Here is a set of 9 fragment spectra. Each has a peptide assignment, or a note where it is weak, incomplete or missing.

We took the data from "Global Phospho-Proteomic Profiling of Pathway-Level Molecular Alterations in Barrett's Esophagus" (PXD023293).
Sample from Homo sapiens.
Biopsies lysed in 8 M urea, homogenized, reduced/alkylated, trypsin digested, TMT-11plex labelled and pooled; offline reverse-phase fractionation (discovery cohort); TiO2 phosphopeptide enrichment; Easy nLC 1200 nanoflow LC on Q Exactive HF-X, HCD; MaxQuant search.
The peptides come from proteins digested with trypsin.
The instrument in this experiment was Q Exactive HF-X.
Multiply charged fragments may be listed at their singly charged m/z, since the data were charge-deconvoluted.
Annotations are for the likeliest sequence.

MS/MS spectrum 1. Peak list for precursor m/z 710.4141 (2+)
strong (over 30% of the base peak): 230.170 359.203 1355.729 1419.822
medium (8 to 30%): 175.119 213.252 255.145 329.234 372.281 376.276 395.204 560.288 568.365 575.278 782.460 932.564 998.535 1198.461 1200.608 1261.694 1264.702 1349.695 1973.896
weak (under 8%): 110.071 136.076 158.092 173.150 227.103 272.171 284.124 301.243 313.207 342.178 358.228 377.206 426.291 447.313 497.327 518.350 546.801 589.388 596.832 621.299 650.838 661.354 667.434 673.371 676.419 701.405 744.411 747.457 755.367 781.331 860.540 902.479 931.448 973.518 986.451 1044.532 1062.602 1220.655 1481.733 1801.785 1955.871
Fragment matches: {"y1": 376.276, "y2": 447.313, "y3": 518.350, "y4": 589.388, "y5": 676.419, "y6": 747.457, "y7": 860.540, "y9": 1062.602, "b1": 358.228, "b3": 560.288, "b4": 673.371, "b5": 744.411, "b7": 902.479, "b8": 973.518, "precursor-H2O++": 701.405, "precursor": 1419.822, "cleaved tag": 230.170}
Matches: {"[TMT6plex]-QSDLASAAAK[TMT6plex]": 0.90}
Matched intensity: 33%
Bond coverage: 8 of 9
Residues the ladder does not order: S2-D3

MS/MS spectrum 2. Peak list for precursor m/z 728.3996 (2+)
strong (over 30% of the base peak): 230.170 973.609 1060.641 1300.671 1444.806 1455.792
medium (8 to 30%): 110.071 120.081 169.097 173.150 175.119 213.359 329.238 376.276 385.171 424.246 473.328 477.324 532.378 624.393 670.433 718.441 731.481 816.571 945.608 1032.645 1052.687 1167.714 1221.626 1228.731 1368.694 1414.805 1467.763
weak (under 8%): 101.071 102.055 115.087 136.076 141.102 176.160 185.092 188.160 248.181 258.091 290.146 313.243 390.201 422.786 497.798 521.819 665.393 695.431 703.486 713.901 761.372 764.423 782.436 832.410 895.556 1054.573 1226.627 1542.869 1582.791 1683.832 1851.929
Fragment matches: {"y1": 376.276, "y2": 477.324, "y3": 624.393, "y4": 695.431, "y5": 1052.687, "y6": 1167.714, "b4": 761.372, "b5": 832.410, "precursor": 1455.792, "imm F": 120.081, "cleaved tag": 230.170}
Matches: {"[Acetyl]-MDDK[TMT6plex]AFTK[TMT6plex]": 0.90}
Matched intensity: 34%
Bond coverage: 6 of 7
Residues the ladder does not order: M1-D2

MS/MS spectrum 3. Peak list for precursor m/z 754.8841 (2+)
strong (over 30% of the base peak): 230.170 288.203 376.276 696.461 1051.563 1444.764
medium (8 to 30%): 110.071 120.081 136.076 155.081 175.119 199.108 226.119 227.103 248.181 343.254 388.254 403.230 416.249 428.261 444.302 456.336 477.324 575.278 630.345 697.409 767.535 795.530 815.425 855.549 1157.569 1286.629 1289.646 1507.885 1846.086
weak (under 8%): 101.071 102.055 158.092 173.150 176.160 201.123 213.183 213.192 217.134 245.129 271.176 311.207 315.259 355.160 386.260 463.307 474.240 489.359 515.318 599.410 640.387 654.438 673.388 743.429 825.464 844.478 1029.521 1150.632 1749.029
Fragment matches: {"y1": 175.119, "y2": 288.203, "y3": 403.230, "b1": 416.249, "b2": 515.318, "b3": 630.345, "b4": 743.429, "b5": 844.478, "y1-NH3": 158.092, "y2-NH3": 271.176, "y7-CH4SO": 815.425, "y9-CH4SO": 1029.521, "b8-CH4SO": 1157.569, "a1": 388.254, "cleaved tag": 230.170}
Matches: {"[TMT6plex]-WVDLTM[Oxidation]DDIR": 0.99}
Matched intensity: 38%
Bond coverage: 8 of 9
Residues the ladder does not order: M6-D7

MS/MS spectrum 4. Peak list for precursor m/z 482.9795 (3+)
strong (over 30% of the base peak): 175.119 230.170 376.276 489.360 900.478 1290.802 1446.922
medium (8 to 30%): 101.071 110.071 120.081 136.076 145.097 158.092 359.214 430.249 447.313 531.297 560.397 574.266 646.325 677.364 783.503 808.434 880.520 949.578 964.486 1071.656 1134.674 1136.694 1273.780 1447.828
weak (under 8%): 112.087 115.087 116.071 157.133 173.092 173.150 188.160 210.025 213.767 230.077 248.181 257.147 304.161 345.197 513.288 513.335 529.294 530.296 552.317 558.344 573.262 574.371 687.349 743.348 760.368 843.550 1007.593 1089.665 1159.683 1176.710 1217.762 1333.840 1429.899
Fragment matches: {"y1": 376.276, "b4": 843.550, "b6": 1071.656, "precursor": 1446.922, "cleaved tag": 230.170}
Matches: {"[TMT6plex]-AK[TMT6plex]ANLDK[TMT6plex]": 0.45, "[TMT6plex]-AAGK[TMT6plex]GDLK[TMT6plex]": 0.05}
Different peptides fit this precursor.

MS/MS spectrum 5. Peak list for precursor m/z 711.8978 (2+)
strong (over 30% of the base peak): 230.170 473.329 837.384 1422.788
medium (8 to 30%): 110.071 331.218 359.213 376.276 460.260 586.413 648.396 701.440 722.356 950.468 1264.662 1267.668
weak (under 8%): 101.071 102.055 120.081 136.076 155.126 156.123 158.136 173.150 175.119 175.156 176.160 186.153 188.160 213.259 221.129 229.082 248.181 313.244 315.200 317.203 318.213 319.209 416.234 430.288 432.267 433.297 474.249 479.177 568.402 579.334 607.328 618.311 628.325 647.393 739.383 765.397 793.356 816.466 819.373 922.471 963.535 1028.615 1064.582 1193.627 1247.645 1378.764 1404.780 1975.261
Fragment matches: {"y1": 376.276, "y2": 473.329, "y3": 586.413, "y4": 701.440, "y5": 816.466, "y6": 963.535, "y7": 1064.582, "b1": 359.213, "b2": 460.260, "b3": 607.328, "b4": 722.356, "b5": 837.384, "b6": 950.468, "y3-H2O": 568.402, "b5-H2O": 819.373, "a1": 331.218, "a2": 432.267, "a3": 579.334, "a6": 922.471, "precursor": 1422.788, "internal TFDD": 479.177, "imm E": 102.055, "imm F": 120.081, "cleaved tag": 230.170}
Matches: {"[TMT6plex]-ETFDDLPK[TMT6plex]": 0.99}
Matched intensity: 73%
Bond coverage: 7 of 7
Residues the ladder does not order: none

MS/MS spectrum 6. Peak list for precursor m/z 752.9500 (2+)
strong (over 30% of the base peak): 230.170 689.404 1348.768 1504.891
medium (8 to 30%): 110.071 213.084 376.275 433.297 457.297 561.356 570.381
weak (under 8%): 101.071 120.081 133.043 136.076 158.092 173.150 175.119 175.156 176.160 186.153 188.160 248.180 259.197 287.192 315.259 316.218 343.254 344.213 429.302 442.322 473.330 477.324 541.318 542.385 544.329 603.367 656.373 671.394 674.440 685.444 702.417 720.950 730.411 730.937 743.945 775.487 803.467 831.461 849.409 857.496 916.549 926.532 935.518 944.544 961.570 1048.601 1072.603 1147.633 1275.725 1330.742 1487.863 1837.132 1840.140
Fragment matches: {"y1": 376.275, "y2": 433.297, "y3": 561.356, "y4": 674.440, "y5": 775.487, "y6": 935.518, "y7": 1048.601, "b1": 287.192, "b2": 344.213, "b3": 457.297, "b4": 570.381, "b5": 730.411, "b6": 831.461, "b7": 944.544, "b8": 1072.603, "y3-NH3": 544.329, "b7-H2O": 926.532, "a1": 259.197, "a2": 316.218, "a3": 429.302, "a4": 542.385, "a5": 702.417, "a6": 803.467, "a7": 916.549, "precursor-H2O++": 743.945, "precursor": 1504.891, "imm Q": 101.071, "imm C(cam)": 133.043, "cleaved tag": 230.170}
Matches: {"[TMT6plex]-GGLLC[Carbamidomethyl]TLQGK[TMT6plex]": 0.99}
Matched intensity: 59%
Bond coverage: 9 of 9
Residues the ladder does not order: none

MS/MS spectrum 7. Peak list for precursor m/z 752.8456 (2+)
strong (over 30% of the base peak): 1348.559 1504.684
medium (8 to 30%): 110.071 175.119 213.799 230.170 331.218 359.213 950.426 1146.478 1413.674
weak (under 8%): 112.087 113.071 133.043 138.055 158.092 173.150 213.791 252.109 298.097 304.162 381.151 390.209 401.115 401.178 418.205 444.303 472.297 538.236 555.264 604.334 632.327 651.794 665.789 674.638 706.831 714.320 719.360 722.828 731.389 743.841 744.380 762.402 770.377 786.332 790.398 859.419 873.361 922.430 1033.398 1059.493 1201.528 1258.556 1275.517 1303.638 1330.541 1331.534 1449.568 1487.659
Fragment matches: {"y1": 175.119, "y2": 304.162, "y3": 418.205, "y4": 555.264, "y6": 786.332, "y7": 873.361, "y8": 1033.398, "y9": 1146.478, "b1": 359.213, "b2": 472.297, "b3": 632.327, "b4": 719.360, "b5": 790.398, "b6": 950.426, "b8": 1201.528, "b9++": 665.789, "y1-NH3": 158.092, "y3-NH3": 401.178, "y4-NH3": 538.236, "a1": 331.218, "a2": 444.303, "a3": 604.334, "a5": 762.402, "a6": 922.430, "precursor-H2O++": 743.841, "precursor": 1504.684, "internal HNE": 381.151, "imm H": 110.071, "imm R-NH3": 112.087, "imm C(cam)": 133.043, "cleaved tag": 230.170}
Matches: {"[TMT6plex]-ELC[Carbamidomethyl]SAC[Carbamidomethyl]HNER": 0.99}
Matched intensity: 68%
Bond coverage: 9 of 9
Residues the ladder does not order: none

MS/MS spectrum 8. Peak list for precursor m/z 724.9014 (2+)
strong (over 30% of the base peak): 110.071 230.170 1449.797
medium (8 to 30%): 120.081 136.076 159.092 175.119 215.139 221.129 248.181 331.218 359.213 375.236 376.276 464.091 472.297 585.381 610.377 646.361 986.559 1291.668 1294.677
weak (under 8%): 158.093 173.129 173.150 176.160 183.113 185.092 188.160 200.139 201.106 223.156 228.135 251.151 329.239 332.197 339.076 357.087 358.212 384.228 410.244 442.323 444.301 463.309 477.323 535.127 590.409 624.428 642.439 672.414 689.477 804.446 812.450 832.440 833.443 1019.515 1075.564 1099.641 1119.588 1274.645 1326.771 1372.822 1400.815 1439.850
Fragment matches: {"y1": 175.119, "y3": 375.236, "y8": 1019.515, "b1": 331.218, "b4": 646.361, "b5": 832.440, "y1-NH3": 158.093, "y3-NH3": 358.212, "a5": 804.446, "imm W": 159.092, "cleaved tag": 230.170}
Matches: {"[TMT6plex]-TVSEWLESIR": 0.90}
Matched intensity: 25%
Bond coverage: 6 of 9
Residues the ladder does not order: S3-E4, L6-E7, S8-I9

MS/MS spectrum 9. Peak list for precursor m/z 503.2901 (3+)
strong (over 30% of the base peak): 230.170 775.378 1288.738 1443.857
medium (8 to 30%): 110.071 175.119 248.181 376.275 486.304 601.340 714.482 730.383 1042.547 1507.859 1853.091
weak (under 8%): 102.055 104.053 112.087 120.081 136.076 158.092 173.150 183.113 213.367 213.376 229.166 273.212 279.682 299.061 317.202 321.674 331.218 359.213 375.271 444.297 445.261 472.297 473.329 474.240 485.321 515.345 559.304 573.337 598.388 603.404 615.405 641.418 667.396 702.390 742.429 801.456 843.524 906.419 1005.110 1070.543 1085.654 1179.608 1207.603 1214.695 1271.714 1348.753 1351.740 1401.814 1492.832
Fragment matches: {"y1": 175.119, "b1": 359.213, "b2": 472.297, "b3": 601.340, "b4": 730.383, "y1-NH3": 158.092, "y2-NH3": 515.345, "y4-CH4SO": 714.482, "y5-CH4SO": 843.524, "y5-H2O++": 445.261, "y7-CH4SO": 1085.654, "a1": 331.218, "a2": 444.297, "a4": 702.390, "precursor": 1507.859, "imm E": 102.055, "imm M": 104.053, "imm R-NH3": 112.087, "cleaved tag": 230.170}
Matches: {"[TMT6plex]-ELEEVM[Oxidation]K[TMT6plex]R": 0.90}
Matched intensity: 28%
Bond coverage: 5 of 7
Residues the ladder does not order: V5-K7